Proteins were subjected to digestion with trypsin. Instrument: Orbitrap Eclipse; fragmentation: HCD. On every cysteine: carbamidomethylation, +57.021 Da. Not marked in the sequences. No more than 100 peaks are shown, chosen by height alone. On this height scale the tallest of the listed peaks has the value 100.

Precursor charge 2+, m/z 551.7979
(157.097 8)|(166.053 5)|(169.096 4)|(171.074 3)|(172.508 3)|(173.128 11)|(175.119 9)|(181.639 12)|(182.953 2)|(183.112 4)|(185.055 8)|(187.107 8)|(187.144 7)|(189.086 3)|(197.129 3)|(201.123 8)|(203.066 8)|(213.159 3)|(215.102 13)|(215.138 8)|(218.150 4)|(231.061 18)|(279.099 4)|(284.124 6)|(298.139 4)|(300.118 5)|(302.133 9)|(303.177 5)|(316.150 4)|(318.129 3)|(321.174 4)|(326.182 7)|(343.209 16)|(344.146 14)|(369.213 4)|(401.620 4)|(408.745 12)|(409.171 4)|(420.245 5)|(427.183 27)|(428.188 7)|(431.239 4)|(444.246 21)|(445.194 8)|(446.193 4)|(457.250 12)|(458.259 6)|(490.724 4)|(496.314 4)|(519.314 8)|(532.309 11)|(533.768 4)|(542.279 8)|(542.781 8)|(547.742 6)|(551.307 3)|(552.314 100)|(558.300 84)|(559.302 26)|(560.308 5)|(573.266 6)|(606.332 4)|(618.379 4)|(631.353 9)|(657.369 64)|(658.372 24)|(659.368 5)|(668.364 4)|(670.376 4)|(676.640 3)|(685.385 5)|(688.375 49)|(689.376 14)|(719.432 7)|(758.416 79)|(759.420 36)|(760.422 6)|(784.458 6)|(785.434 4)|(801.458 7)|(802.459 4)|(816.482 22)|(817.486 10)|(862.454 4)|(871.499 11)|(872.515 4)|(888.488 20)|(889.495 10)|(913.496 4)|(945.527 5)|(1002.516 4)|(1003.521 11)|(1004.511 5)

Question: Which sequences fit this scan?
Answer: VDSLGSLQQR
Reliability: 0.90

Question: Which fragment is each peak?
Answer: y1 = 175.119, y2 = 303.177, y3 = 431.239, y5 = 631.353, y6 = 688.375, y7 = 801.458, y8 = 888.488, y9 = 1003.521, b2 = 215.102, b3 = 302.133, b3-H2O = 284.124, a2 = 187.107, y6 isotope = 689.376, y7 isotope = 802.459, y8 isotope = 889.495

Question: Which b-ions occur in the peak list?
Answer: b2 and b3.

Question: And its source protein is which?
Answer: Vacuolar protein sorting-associated protein 33 (VPS33, P20795), residues 368 to 377.

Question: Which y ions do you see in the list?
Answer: y1, y2, y3, y5, y6, y7, y8 and y9.